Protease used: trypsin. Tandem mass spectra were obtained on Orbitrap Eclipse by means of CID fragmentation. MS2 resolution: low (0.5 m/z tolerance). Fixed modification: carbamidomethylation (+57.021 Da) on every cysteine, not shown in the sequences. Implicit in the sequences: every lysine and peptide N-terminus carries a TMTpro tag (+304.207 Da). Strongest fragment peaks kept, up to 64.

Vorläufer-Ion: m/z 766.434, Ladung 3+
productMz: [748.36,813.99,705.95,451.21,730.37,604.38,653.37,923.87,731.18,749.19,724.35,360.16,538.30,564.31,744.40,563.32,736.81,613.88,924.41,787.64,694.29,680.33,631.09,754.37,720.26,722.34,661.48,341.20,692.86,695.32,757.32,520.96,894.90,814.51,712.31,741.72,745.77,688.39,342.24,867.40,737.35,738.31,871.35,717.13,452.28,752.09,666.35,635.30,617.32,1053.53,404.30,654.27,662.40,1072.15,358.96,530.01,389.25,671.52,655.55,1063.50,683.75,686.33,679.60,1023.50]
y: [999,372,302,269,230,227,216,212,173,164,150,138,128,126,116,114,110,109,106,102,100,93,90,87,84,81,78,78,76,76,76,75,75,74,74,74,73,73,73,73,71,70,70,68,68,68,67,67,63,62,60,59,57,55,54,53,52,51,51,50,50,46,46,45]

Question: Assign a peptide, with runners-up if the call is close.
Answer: VTVPAGGTASVDLTADSK [very strong]

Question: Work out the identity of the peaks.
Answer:
b1 404.30
y1 451.21
y1 M+1 452.28
y2 538.30
b10-H2O++ 564.31
b3 604.38
b11-H2O++ 613.88
y3-H2O 635.30
y3 653.37
y3 M+1 654.27
b12++ 680.33
y11++ 705.95
y4 724.35
b13++ 736.81
y13-H2O++ or b5-H2O 754.37
b14++ 787.64
b15-H2O++ 813.99
b17++ 923.87
y7 1053.53

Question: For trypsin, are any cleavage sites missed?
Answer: Missed cleavages: none.

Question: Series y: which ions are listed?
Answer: y1, y2, y3, y4, y7 and y11.